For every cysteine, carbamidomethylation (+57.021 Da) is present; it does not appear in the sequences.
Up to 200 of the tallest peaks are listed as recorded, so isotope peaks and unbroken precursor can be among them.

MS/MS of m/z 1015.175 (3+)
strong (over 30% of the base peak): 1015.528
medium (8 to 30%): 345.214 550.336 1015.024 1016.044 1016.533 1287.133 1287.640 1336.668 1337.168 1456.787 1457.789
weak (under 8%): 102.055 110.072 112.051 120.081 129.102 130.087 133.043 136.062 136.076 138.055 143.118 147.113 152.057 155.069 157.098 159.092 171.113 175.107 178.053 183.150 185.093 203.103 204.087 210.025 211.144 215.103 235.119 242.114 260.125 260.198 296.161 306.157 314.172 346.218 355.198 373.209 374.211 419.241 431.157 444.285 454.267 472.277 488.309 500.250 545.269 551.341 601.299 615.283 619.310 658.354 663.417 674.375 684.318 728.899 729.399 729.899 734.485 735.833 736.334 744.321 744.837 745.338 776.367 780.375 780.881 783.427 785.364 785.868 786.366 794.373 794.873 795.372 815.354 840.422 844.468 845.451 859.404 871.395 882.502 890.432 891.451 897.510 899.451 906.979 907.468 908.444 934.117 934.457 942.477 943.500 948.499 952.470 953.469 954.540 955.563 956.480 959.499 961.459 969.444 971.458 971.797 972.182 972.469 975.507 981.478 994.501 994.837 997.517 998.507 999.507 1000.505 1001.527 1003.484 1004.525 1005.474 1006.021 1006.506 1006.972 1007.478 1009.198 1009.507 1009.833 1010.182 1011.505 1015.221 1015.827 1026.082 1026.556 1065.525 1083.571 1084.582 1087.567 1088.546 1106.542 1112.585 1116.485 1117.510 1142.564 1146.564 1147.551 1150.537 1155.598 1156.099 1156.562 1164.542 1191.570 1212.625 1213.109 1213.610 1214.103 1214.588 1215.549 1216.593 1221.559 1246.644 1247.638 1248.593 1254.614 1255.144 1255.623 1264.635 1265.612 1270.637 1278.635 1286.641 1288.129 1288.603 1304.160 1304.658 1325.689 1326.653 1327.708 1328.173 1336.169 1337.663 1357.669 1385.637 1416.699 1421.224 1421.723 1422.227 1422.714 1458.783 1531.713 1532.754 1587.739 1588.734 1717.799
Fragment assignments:
imm. E 102.055
imm. H 110.072
int. GV-CO 129.102
imm. Y 136.076
int. GI-CO 143.118
int. GV 157.098
int. GI 171.113
a2 175.107
int. PI-CO 183.150
b2-H2O 185.093
b2 203.103
int. PI 211.144
int. PH 235.119
b3-H2O 242.114
b3 260.125
int. PHA 306.157
a4 345.214
a4 isotope 346.218
b4-H2O 355.198
b4 373.209
int. PIY 374.211
int. ALPH 419.241
a5 444.285
b5-H2O 454.267
b5 472.277
y5 550.336
y5 isotope 551.341
b6-H2O 601.299
b6 619.310
y6 663.417
y13^2 728.899
y13^2 isotope 729.399
y13^2 2nd isotope 729.899
b15-H2O^2 735.833
b15-H2O^2 isotope 736.334
b15^2 744.837
b15^2 isotope 745.338
b16-H2O^2 785.364
b16-H2O^2 isotope 785.868
b16-H2O^2 2nd isotope 786.366
b16^2 794.373
b16^2 isotope 794.873
b16^2 2nd isotope 795.372
b18-H2O^2 890.432
y8 897.510
b18^2 899.451
y9 954.540
parent-NH3^3 1009.507
parent-NH3^3 isotope 1009.833
y10 1083.571
y10 isotope 1084.582
y22^2 1155.598
y22^2 isotope 1156.099
y23^2 1213.109
y23^2 isotope 1213.610
y23^2 2nd isotope 1214.103
y11 1246.644
y11 isotope 1247.638
y24^2 1286.641
y24^2 isotope 1287.133
y24^2 2nd isotope 1287.640
y25-CH4SO^2 1304.160
y25-CH4SO^2 isotope 1304.658
y25^2 1336.169
y25^2 isotope 1336.668
y25^2 2nd isotope 1337.168
y25^2 3rd isotope 1337.663
y27^2 1421.224
y27^2 isotope 1421.723
y27^2 2nd isotope 1422.227
y13 1456.787
y13 isotope 1457.789
y13 2nd isotope 1458.783
b16 1587.739
b16 isotope 1588.734
Likeliest peptide: TTGIVM[Oxidation]DSGDGVTHTVPIYEGYALPHAIL
Probability: 90%
Mods: oxidation on M6 | Formula: C136H211N33O44S | Calculated monoisotopic mass: 3042.5008 Da | Intensity explained: 44% | Backbone bonds with an ion: 14 of 28 | Order not fixed by the main ion series: S8-T15, P17-I18, Y22-A23, P25-L29

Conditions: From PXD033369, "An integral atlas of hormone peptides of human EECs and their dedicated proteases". Sample source (organism): Homo sapiens. Lysates: urea lysis, methanol/chloroform peptide extraction; supernatants acidified. Reduction/alkylation, Oasis HLB SPE. Nano-LC C18 (Poroshell 50 cm), 95 min gradient, Orbitrap Exploris 480 DDA, stepped HCD. Sample details: genotype: CPE knockout. Digestion: trypsin. For these measurements the instrument was Orbitrap Exploris 480.